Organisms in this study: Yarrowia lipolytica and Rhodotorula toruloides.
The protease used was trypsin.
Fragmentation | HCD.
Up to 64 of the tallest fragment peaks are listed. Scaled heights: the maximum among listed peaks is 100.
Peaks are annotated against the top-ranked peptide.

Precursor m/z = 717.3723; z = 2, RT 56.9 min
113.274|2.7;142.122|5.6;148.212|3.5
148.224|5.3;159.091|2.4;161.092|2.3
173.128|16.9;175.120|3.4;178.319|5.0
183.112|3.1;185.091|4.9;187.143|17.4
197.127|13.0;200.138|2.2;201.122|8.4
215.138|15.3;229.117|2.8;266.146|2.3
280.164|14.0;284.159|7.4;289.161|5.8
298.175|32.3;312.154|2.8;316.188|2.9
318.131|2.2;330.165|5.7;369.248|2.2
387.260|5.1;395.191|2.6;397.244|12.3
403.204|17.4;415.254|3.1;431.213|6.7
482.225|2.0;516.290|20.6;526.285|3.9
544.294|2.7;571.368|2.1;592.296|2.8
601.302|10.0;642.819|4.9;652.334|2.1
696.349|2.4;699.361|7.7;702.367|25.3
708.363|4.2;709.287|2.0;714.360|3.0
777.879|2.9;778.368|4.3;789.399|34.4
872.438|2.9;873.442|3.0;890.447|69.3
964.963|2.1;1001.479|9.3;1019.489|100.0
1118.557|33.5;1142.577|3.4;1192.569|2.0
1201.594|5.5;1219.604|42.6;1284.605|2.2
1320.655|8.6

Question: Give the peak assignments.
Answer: 175.120 = y1+ | 289.161 = y2+ | 403.204 = y3+ | 516.290 = y4+ | 702.367 = y5+ | 789.399 = y6+ | 890.447 = y7+ | 1019.489 = y8+ | 1118.557 = y9+ | 1219.604 = y10+ | 1320.655 = y11+ | 215.138 = b2+ | 316.188 = b3+ | 415.254 = b4+ | 544.294 = b5+ | 872.438 = y7-H2O+ | 1001.479 = y8-H2O+ | 1201.594 = y10-H2O+ | 601.302 = y10-H2O++ | 197.127 = b2-H2O+ | 298.175 = b3-H2O+ | 397.244 = b4-H2O+ | 526.285 = b5-H2O+ | 714.360 = b7-H2O+ | 187.143 = a2+ | 387.260 = a4+ | 708.363 = prec-H2O++ | 173.128 = int. TV-CO | 183.112 = int. TV-H2O | 201.122 = int. TV | 229.117 = int. VE | 312.154 = int. TVE-H2O | 318.131 = int. ETS | 330.165 = int. TVE | 431.213 = int. TTVE | 159.091 = immonium W | 873.442 = y7-H2O+ 13C

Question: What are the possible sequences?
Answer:
1. ITTVETSWLNNR - 0.99

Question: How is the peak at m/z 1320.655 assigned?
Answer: Identity of m/z 1320.655: y11+ - the last 11 residues (TTVETSWLNNR), charge 1+.

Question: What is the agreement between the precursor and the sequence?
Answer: Against the calculated m/z of 717.3728, the error is -0.7 ppm.

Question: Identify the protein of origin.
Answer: Peptidyl-prolyl cis-trans isomerase (FGENESH: predicted gene_1.394, A0A0K3C6R4, Rhodotorula toruloides), residues 147 to 158 (shared; other genes: 3).

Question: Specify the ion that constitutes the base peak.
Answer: The peak at m/z 1019.489 belongs to y8+, i.e. the last 8 residues (ETSWLNNR), charge 1+.